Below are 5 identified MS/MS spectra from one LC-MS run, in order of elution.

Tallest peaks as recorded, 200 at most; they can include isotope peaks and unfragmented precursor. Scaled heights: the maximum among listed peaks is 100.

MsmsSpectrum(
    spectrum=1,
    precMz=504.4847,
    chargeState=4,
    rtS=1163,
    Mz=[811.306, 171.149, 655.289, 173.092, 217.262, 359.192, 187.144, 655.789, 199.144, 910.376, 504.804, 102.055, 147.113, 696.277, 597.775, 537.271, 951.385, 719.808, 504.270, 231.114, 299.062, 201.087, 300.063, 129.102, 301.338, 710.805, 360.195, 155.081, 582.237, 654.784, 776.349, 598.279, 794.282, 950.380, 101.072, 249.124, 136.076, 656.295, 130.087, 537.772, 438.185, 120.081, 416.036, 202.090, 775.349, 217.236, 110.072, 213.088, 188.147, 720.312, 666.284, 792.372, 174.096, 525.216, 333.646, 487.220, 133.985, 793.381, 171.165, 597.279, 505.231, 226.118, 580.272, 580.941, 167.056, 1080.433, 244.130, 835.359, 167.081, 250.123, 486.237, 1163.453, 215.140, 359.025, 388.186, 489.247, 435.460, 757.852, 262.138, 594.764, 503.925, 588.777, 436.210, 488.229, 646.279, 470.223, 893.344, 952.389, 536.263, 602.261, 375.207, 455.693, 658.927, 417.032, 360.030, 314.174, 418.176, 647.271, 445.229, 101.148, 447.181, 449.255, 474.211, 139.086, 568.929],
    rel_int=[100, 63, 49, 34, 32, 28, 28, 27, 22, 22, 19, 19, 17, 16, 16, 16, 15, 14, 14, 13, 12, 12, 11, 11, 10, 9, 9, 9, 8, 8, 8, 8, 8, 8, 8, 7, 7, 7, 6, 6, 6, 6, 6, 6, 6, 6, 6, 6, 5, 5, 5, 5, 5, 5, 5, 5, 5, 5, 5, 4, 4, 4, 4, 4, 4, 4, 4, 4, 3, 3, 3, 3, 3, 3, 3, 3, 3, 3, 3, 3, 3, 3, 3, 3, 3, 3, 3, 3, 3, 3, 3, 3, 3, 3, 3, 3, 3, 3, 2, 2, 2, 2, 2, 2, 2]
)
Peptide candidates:
1. M(ox)VDDELTALVVDNGSGMCK isolated at M+2 (confidence 90%)
PTMs: oxidation on M1
Formula: C81H137N21O32S3
Theoretical neutral mass: 2011.8901 Da
Matched intensity: 33%
Bond coverage: 9 of 18
Protein match: Beta-actin-like protein 2 (Actbl2, Q8BFZ3)
Protein positions: 1-19
Fragment matches:
| m/z | ion |
|---|---|
| 147.113 | y1 |
| 250.123 | y2 |
| 438.185 | y4 |
| 525.216 | y5 |
| 582.237 | y6 |
| 696.277 | y7 |
| 811.306 | y8 |
| 910.376 | y9 |
| 455.693 | y9(2+) |
| 597.279 | y12(2+) |
| 129.102 | y1-18 |
| 130.087 | y1-17 |
| 794.282 | y8-17 |
| 893.344 | y9-17 |
| 447.181 | y9-17(2+) |
| 588.777 | y12-17(2+) |
| 655.289 | b6-64 |
| 314.174 | internal VVD |
| 102.055 | imm. E |
| 597.775 | y12(2+) 13C |
| 598.279 | y12(2+) 13C2 |
| 656.295 | b6-64 13C |

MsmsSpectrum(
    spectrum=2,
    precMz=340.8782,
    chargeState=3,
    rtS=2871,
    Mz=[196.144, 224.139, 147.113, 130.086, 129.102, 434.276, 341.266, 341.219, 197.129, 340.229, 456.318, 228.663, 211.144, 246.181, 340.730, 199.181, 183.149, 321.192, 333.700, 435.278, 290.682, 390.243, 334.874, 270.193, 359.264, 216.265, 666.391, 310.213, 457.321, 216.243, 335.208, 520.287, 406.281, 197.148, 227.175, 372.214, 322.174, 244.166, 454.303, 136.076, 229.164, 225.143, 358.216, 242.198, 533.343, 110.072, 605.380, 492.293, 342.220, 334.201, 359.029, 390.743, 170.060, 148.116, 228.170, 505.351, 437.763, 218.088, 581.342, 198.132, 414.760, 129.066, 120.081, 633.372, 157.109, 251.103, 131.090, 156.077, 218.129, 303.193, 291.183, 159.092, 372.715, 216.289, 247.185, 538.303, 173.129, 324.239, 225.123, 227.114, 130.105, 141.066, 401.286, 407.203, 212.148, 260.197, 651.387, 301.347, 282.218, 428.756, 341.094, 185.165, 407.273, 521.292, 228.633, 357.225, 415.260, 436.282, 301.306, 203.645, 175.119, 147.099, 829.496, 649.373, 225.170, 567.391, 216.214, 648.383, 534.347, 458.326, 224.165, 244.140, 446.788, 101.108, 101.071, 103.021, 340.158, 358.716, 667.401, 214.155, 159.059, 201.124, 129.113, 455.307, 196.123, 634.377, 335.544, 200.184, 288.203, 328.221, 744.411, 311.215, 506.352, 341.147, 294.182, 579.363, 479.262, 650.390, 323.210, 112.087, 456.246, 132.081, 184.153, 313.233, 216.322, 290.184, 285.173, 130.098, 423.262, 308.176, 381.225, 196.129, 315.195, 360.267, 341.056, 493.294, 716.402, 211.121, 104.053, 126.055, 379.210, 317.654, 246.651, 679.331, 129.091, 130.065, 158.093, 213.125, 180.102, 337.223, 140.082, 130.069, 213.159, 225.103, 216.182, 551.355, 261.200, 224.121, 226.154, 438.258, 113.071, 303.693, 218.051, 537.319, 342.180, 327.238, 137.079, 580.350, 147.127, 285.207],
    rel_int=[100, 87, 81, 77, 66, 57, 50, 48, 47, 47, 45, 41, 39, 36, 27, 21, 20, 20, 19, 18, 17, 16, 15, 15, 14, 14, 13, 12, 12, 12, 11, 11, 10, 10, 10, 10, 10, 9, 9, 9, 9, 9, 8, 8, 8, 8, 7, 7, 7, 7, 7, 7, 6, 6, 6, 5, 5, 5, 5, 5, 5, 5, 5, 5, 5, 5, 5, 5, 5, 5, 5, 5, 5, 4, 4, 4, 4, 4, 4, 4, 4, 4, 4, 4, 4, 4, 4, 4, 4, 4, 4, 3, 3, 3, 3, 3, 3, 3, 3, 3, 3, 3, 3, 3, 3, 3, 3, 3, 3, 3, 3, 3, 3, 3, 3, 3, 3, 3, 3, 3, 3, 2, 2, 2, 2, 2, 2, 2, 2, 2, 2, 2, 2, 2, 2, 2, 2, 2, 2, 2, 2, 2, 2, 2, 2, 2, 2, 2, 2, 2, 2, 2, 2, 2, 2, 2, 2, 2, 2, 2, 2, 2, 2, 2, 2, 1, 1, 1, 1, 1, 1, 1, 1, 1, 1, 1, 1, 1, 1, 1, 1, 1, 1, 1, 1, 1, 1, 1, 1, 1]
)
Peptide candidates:
1. QLLSRYLK (confidence 99%)
PTMs: none
Formula: C47H81N13O12
Theoretical neutral mass: 1019.6128 Da
Mass error: +0.0 ppm
Matched intensity: 32%
Bond coverage: 7 of 7
Protein match: Glycylpeptide N-tetradecanoyltransferase 1 (Nmt1, O70310)
Protein positions: 351-358
Fragment matches:
| m/z | ion |
|---|---|
| 147.113 | y1 |
| 260.197 | y2 |
| 423.262 | y3 |
| 579.363 | y4 |
| 290.184 | y4(2+) |
| 666.391 | y5 |
| 333.700 | y5(2+) |
| 390.243 | y6(2+) |
| 446.788 | y7(2+) |
| 437.763 | b7(2+) |
| 129.102 | y1-18 |
| 130.086 | y1-17 |
| 648.383 | y5-18 |
| 649.373 | y5-17 |
| 224.139 | b2-18 |
| 225.123 | b2-17 |
| 337.223 | b3-18 |
| 581.342 | b5-17 |
| 290.682 | b5-18(2+) |
| 744.411 | b6-17 |
| 372.214 | b6-18(2+) |
| 428.756 | b7-18(2+) |
| 101.071 | a1 |
| 214.155 | a2 |
| 327.238 | a3 |
| 334.874 | precursor-18(3+) |
| 357.225 | internal LSR |
| 407.203 | internal SRY |
| 520.287 | internal LSRY |
| 101.108 | imm. K |
| 112.087 | imm. R-17 |
| 129.113 | imm. R |
| 136.076 | imm. Y |
| 131.090 | y1-17 13C |
| 137.079 | imm. Y 13C |
| 148.116 | y1 13C |
| 261.200 | y2 13C |
| 291.183 | b5-18(2+) 13C |
| 334.201 | y5(2+) 13C |
| 335.208 | precursor-18(3+) 13C |
| 335.544 | precursor-18(3+) 13C2 |
| 372.715 | b6-18(2+) 13C |
| 390.743 | y6(2+) 13C |
| 521.292 | internal LSRY 13C |
| 667.401 | y5 13C |

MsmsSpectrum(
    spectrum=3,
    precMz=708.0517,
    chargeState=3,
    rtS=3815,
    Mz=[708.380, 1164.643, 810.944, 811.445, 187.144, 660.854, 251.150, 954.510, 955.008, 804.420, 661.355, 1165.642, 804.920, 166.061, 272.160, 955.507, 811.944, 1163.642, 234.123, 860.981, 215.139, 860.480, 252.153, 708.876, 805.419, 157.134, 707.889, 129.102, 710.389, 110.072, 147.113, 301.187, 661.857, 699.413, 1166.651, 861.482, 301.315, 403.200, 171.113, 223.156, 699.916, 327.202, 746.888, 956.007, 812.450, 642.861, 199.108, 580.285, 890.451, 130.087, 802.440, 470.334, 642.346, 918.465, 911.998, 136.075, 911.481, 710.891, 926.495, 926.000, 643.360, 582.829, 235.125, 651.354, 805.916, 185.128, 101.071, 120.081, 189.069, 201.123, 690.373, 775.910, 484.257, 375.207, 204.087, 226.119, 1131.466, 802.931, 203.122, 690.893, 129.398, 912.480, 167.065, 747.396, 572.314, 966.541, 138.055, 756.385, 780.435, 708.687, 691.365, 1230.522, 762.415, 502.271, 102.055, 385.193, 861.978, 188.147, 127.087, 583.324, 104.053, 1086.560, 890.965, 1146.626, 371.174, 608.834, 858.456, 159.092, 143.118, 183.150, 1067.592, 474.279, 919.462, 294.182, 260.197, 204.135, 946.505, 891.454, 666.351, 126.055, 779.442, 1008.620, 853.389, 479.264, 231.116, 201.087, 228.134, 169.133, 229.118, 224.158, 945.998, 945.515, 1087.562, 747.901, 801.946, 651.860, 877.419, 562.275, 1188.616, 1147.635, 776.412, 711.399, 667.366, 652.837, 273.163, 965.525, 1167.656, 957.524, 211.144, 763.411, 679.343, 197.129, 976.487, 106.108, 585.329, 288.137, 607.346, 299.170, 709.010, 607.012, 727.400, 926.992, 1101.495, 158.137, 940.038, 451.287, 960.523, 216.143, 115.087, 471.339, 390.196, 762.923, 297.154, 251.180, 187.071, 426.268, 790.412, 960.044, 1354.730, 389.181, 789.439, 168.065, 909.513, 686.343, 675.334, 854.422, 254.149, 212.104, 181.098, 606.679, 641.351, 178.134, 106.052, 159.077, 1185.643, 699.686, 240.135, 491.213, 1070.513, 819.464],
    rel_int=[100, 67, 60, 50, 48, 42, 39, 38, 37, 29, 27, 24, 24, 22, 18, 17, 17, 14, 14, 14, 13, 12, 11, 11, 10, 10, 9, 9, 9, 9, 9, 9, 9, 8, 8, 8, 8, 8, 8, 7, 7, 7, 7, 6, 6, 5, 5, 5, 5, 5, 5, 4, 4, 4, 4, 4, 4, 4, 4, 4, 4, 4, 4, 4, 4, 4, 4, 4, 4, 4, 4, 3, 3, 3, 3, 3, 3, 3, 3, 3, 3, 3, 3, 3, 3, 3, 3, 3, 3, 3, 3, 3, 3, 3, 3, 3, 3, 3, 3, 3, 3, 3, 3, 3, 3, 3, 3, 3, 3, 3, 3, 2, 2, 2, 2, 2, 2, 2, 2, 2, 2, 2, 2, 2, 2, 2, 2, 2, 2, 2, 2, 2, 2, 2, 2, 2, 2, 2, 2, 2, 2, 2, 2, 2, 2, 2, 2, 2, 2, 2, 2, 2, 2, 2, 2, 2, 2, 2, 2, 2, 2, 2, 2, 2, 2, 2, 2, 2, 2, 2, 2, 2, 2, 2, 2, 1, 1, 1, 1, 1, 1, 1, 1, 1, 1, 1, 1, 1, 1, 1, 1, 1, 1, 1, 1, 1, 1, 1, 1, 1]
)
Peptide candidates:
1. TLGMVPGSSISLRPRPGDPGK (confidence 90%)
PTMs: none
Formula: C91H156N28O28S
Theoretical neutral mass: 2121.1365 Da
Mass error: -1.5 ppm
Matched intensity: 35%
Bond coverage: 8 of 20
Protein match: Chondroitin sulfate proteoglycan 5 (Cspg5, Q71M36)
Protein positions: 328-348
Fragment matches:
| m/z | ion |
|---|---|
| 147.113 | y1 |
| 204.135 | y2 |
| 301.187 | y3 |
| 762.415 | y15(2+) |
| 810.944 | y16(2+) |
| 860.480 | y17(2+) |
| 926.000 | y18(2+) |
| 954.510 | y19(2+) |
| 215.139 | b2 |
| 272.160 | b3 |
| 403.200 | b4 |
| 502.271 | b5 |
| 911.481 | b18(2+) |
| 129.102 | y1-18 |
| 130.087 | y1-17 |
| 801.946 | y16-18(2+) |
| 802.440 | y16-17(2+) |
| 945.515 | y19-18(2+) |
| 945.998 | y19-17(2+) |
| 197.129 | b2-18 |
| 254.149 | b3-18 |
| 385.193 | b4-18 |
| 484.257 | b5-18 |
| 641.351 | b13-18(2+) |
| 690.373 | b14-17(2+) |
| 187.144 | a2 |
| 375.207 | a4 |
| 288.137 | internal GMV |
| 104.053 | imm. M |
| 188.147 | a2 13C |
| 216.143 | b2 13C |
| 273.163 | b3 13C |
| 762.923 | y15(2+) 13C |
| 811.445 | y16(2+) 13C |
| 811.944 | y16(2+) 13C2 |
| 812.450 | y16(2+) 13C3 |
| 860.981 | y17(2+) 13C |
| 861.482 | y17(2+) 13C2 |
| 861.978 | y17(2+) 13C3 |
| 926.495 | y18(2+) 13C |
| 926.992 | y18(2+) 13C2 |
| 946.505 | y19-17(2+) 13C |
| 955.008 | y19(2+) 13C |
| 955.507 | y19(2+) 13C2 |
| 956.007 | y19(2+) 13C3 |

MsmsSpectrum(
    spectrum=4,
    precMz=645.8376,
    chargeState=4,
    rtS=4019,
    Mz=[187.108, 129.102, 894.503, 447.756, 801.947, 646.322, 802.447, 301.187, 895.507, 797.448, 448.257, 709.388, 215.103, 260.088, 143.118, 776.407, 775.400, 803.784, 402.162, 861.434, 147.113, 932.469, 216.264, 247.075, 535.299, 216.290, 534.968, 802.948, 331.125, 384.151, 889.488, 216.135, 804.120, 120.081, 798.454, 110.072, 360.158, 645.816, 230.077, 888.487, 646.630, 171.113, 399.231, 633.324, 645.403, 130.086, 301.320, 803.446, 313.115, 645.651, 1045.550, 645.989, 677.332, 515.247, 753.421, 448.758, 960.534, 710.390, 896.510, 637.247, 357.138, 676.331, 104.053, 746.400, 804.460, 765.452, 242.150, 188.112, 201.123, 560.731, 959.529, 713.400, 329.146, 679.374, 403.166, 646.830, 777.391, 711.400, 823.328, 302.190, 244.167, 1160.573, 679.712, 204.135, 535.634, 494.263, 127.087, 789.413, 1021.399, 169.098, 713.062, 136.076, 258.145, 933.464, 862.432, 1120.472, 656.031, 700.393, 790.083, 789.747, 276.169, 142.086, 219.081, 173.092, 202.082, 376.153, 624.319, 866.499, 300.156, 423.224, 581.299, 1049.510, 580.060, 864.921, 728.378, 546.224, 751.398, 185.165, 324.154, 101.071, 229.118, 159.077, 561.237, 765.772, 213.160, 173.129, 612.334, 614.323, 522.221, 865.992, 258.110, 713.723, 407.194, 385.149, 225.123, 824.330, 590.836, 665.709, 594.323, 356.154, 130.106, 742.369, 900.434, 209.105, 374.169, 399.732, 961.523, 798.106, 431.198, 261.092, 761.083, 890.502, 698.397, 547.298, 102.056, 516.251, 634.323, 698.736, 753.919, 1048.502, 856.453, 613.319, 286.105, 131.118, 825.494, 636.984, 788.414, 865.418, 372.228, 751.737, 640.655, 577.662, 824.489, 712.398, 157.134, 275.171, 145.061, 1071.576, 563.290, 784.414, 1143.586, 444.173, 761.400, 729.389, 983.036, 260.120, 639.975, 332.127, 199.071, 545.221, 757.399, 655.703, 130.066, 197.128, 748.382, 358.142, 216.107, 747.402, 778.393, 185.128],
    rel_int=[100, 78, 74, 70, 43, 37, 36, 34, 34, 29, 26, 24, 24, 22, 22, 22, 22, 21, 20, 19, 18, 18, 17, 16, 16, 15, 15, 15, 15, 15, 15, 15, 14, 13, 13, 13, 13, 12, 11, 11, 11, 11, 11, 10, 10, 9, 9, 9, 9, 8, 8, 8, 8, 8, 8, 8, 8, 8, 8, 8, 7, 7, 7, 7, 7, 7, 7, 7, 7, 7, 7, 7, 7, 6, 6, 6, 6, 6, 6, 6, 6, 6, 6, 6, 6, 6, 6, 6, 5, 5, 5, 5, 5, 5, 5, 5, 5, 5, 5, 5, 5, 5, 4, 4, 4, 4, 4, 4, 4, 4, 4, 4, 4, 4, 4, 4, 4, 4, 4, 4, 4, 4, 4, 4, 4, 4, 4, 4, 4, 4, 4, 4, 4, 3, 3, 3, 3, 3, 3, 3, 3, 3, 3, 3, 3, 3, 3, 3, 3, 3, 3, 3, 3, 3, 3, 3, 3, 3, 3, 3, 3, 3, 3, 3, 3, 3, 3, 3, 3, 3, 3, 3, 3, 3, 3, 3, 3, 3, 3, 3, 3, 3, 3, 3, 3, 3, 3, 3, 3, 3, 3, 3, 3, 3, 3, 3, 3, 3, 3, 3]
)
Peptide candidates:
1. DVNDTASFKPPEVASKPPGASLAGPK (confidence 99%)
PTMs: none
Formula: C114H182N30O38
Theoretical neutral mass: 2579.3231 Da
Mass error: -0.7 ppm
Matched intensity: 57%
Bond coverage: 16 of 25
Protein match: Tight junction protein 1 (Tjp1, P39447)
Protein positions: 1283-1308
Fragment matches:
| m/z | ion |
|---|---|
| 147.113 | y1 |
| 244.167 | y2 |
| 301.187 | y3 |
| 372.228 | y4 |
| 700.393 | y8 |
| 797.448 | y9 |
| 399.231 | y9(2+) |
| 894.503 | y10 |
| 447.756 | y10(2+) |
| 590.836 | y13(2+) |
| 753.421 | y16(2+) |
| 801.947 | y17(2+) |
| 534.968 | y17(3+) |
| 865.992 | y18(2+) |
| 577.662 | y18(3+) |
| 983.036 | y20(2+) |
| 655.703 | y20(3+) |
| 679.374 | y21(3+) |
| 713.062 | y22(3+) |
| 751.398 | y23(3+) |
| 789.413 | y24(3+) |
| 215.103 | b2 |
| 329.146 | b3 |
| 444.173 | b4 |
| 545.221 | b5 |
| 129.102 | y1-18 |
| 130.086 | y1-17 |
| 932.469 | b18-17(2+) |
| 1160.573 | b24-17(2+) |
| 187.108 | a2 |
| 143.118 | internal VA-28 |
| 157.134 | internal LA-28 |
| 159.077 | internal AS |
| 171.113 | internal VA |
| 173.092 | internal TA |
| 173.129 | internal SL-28 |
| 185.128 | internal LA |
| 201.123 | internal SL |
| 202.082 | internal ND-28 |
| 216.135 | internal SK |
| 229.118 | internal EV |
| 230.077 | internal ND |
| 242.150 | internal LAG |
| 258.145 | internal VAS |
| 276.169 | internal FK |
| 300.156 | internal EVA |
| 313.115 | internal NDT-18 |
| 324.154 | internal PPE |
| 331.125 | internal NDT |
| 402.162 | internal NDTA |
| 407.194 | internal TASF |
| 423.224 | internal PPEV |
| 494.263 | internal PPEVA |
| 612.334 | internal PEVASK |
| 102.056 | imm. E |
| 120.081 | imm. F |
| 130.106 | y1-18 13C |
| 188.112 | a2 13C |
| 216.107 | b2 13C |
| 302.190 | y3 13C |
| 332.127 | internal NDT 13C |
| 399.732 | y9(2+) 13C |
| 403.166 | internal NDTA 13C |
| 448.257 | y10(2+) 13C |
| 448.758 | y10(2+) 13C2 |
| 535.299 | y17(3+) 13C |
| 535.634 | y17(3+) 13C2 |
| 656.031 | y20(3+) 13C |
| 679.712 | y21(3+) 13C |
| 713.400 | y22(3+) 13C |
| 751.737 | y23(3+) 13C |
| 753.919 | y16(2+) 13C |
| 789.747 | y24(3+) 13C |
| 790.083 | y24(3+) 13C2 |
| 798.454 | y9 13C |
| 802.447 | y17(2+) 13C |
| 802.948 | y17(2+) 13C2 |
| 803.446 | y17(2+) 13C3 |
| 866.499 | y18(2+) 13C |
| 895.507 | y10 13C |
| 896.510 | y10 13C2 |

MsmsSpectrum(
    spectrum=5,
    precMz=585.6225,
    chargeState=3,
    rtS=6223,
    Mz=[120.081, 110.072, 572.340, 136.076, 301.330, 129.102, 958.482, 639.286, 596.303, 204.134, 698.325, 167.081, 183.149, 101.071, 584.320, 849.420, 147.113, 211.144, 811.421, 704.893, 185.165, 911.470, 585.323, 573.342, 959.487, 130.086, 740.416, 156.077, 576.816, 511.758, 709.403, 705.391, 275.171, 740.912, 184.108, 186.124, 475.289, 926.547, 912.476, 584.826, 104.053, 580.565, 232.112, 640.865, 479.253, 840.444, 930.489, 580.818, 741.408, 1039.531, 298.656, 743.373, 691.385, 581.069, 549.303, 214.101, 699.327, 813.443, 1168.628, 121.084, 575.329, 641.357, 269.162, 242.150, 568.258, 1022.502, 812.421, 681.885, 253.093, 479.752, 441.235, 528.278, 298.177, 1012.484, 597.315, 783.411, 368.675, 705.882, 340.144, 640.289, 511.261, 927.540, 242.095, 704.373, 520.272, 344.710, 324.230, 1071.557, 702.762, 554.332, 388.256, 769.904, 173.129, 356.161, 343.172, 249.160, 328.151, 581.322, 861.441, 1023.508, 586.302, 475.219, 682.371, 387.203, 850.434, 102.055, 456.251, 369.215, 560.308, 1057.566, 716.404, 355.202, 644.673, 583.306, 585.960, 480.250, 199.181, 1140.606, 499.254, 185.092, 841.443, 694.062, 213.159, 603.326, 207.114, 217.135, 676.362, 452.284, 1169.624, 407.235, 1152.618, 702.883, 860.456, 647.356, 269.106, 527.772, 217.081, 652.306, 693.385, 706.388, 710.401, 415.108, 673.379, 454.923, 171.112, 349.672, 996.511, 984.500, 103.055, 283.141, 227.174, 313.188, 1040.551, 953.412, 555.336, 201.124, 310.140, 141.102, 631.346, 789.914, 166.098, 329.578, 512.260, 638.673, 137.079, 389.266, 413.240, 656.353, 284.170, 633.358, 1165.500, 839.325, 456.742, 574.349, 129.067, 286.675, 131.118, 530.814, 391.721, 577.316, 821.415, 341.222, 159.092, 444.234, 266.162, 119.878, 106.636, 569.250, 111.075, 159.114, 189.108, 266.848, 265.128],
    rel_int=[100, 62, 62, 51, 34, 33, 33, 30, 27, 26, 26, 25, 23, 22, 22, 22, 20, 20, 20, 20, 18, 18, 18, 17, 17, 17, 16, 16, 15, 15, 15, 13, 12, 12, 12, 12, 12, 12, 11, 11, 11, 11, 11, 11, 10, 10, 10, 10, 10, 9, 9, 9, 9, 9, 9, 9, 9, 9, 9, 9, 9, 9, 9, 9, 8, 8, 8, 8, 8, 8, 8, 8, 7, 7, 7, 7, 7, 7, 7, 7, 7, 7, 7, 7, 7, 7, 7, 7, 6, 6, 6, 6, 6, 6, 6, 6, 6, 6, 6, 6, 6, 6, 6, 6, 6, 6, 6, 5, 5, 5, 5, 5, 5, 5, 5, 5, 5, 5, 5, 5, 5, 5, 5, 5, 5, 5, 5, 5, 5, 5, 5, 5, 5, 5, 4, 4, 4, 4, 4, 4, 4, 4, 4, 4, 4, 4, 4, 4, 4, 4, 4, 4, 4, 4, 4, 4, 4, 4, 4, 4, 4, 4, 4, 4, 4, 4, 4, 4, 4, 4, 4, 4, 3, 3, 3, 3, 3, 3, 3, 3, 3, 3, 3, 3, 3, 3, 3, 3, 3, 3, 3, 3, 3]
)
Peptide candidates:
1. DHPAFAPLYFPTELH (confidence 99%)
PTMs: none
Formula: C85H115N19O22
Theoretical neutral mass: 1753.8464 Da
Mass error: -0.4 ppm
Matched intensity: 25%
Bond coverage: 10 of 14
Protein match: Heme oxygenase 2 (Hmox2, O70252)
Protein positions: 89-103
Fragment matches:
| m/z | ion |
|---|---|
| 156.077 | y1 |
| 269.162 | y2 |
| 499.254 | y4 |
| 596.303 | y5 |
| 298.656 | y5(2+) |
| 743.373 | y6 |
| 253.093 | b2 |
| 568.258 | b5 |
| 639.286 | b6 |
| 368.675 | b7(2+) |
| 849.420 | b8 |
| 1012.484 | b9 |
| 811.421 | y14-18(2+) |
| 984.500 | a9 |
| 310.140 | internal PTE-18 |
| 328.151 | internal PTE |
| 387.203 | internal PAFA |
| 441.235 | internal PTEL |
| 475.219 | internal FPTE |
| 102.055 | imm. E |
| 110.072 | imm. H |
| 120.081 | imm. F |
| 136.076 | imm. Y |
| 111.075 | imm. H 13C |
| 121.084 | imm. F 13C |
| 137.079 | imm. Y 13C |
| 640.289 | b6 13C |

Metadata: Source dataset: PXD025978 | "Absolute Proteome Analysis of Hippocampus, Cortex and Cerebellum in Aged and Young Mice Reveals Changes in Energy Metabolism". The biological material was derived from Mus musculus. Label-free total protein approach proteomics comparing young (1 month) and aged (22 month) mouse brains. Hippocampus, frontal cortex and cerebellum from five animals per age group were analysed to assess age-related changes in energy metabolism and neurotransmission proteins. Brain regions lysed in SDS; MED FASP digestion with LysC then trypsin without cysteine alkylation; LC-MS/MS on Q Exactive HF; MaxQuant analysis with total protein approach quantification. Recorded for this sample: strain: C57BL/10J; extract: SDS lysate, MED FASP LysC and trypsin digest. Peptides were generated by digestion with trypsin. Acquisition details: instrument Q Exactive HF, fragmentation HCD.